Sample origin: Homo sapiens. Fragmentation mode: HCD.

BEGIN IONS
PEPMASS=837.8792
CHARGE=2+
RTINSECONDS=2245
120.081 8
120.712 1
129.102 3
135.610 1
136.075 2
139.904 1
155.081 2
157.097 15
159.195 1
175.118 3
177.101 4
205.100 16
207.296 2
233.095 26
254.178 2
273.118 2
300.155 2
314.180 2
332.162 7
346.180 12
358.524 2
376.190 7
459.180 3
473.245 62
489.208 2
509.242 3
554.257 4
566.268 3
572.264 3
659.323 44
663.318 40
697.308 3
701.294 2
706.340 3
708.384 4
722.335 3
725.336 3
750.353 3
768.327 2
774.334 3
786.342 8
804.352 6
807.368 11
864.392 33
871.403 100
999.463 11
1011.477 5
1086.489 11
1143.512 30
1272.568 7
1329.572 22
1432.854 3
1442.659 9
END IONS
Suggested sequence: TMLGEGSQPDWPGGSR (99%)
Mass error: -1.7 ppm | Cleavages seen: 11 of 15 | Neutral mass: 1673.744 Da | Order taken from the database: T1-M2, P9-D10, G13-S15
Labelled peaks: 155.081 is internal PG, 175.118 is y1, 205.100 is a2, 233.095 is b2, 273.118 is internal GSQ, 300.155 is internal LGE, 346.180 is b3, 376.190 is y4, 473.245 is y5, 572.264 is y11²⁺, 659.323 is y6, 786.342 is b8-H2O, 804.352 is b8, 871.403 is y8, 999.463 is y9, 1086.489 is y10, 1143.512 is y11, 1272.568 is y12, 1329.572 is y13, 1442.659 is y14